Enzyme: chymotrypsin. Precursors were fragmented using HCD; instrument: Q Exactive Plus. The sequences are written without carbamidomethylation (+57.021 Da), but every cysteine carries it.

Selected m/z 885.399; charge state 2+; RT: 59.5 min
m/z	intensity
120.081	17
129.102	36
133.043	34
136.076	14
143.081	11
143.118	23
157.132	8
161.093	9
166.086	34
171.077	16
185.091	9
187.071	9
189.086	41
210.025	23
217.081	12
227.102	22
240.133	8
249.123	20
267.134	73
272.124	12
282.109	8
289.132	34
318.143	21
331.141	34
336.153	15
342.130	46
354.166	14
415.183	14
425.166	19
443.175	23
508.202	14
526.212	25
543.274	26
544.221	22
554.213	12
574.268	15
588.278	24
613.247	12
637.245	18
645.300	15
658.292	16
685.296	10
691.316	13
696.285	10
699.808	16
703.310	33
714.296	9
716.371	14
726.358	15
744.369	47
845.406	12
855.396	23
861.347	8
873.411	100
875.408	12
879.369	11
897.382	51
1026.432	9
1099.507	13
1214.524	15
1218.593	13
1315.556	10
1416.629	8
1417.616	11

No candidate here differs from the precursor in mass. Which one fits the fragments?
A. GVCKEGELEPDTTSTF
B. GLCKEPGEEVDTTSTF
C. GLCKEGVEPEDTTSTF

Chosen: C (GLCKEGVEPEDTTSTF). The matched b and y ions number 10 for A, 9 for B and 14 for C.

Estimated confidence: secure, 99%
Ion assignments:
| m/z | ion |
|---|---|
| 120.081 | immonium F |
| 133.043 | immonium C(cam) |
| 143.118 | a2 |
| 161.093 | internal TS-CO |
| 166.086 | y1 |
| 171.077 | internal TS-H2O |
| 187.071 | internal EG |
| 189.086 | internal TS |
| 217.081 | internal DT |
| 227.102 | internal EP |
| 249.123 | y2-H2O |
| 267.134 | y2 |
| 289.132 | internal CK |
| 331.141 | b3 |
| 336.153 | y3-H2O |
| 342.130 | internal PED |
| 354.166 | y3 |
| 415.183 | internal EGVE |
| 443.175 | internal PEDT |
| 544.221 | internal PEDTT |
| 588.278 | b5 |
| 645.300 | b6 |
| 658.292 | b12^2+ |
| 699.808 | b13-H2O^2+ |
| 716.371 | a7 |
| 726.358 | b7-H2O |
| 744.369 | b7 |
| 855.396 | b8-H2O |
| 873.411 | b8 |
| 879.369 | y8-H2O |
| 897.382 | y8 |
| 1026.432 | y9 |
| 1099.507 | b10 |
| 1214.524 | b11 |
| 1416.629 | b13 |